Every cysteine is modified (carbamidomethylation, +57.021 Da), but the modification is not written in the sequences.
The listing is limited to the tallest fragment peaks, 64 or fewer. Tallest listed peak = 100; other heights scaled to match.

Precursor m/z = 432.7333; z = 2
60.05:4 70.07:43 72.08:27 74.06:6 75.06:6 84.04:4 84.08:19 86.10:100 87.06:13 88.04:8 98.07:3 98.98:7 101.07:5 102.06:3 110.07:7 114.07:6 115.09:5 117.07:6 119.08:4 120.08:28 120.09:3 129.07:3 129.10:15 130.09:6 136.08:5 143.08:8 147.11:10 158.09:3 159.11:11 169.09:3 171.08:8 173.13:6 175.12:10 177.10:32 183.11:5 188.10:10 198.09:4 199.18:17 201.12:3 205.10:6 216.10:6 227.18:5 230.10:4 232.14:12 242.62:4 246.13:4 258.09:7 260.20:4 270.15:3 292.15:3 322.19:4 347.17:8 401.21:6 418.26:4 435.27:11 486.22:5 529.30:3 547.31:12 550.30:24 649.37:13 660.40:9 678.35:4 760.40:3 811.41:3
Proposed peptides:
#1 NTVDLFR (0.98)
Modified residues: none | Elemental formula: C38H61N11O12 | Precursor mass error: +2.2 ppm | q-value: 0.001 | Organism: Anaerostipes caccae | Measured neutral mass: 863.452 Da | Order not shown by the fragments: N1-T2
Fragment assignments: 175.12 is y1+, 322.19 is y2+, 435.27 is y3+, 550.30 is y4+, 649.37 is y5+, 216.10 is b2+, 158.09 is y1-NH3+, 198.09 is b2-H2O+, 87.06 is a1+, 188.10 is a2+, 173.13 is int. TV-CO, 183.11 is int. TV-H2O, 201.12 is int. TV, 72.08 is imm(V), 74.06 is imm(T), 86.10 is imm(L/I), 88.04 is imm(D), 120.08 is imm(F)

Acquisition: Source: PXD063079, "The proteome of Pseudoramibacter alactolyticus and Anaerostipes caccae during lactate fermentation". Organisms in this study: Anaerostipes caccae and Pseudoramibacter alactolyticus. The sample: material: cells; time: mid-exponential phase. Digestion of the proteins employed trypsin. Instrument: Q Exactive (fragmentation by HCD).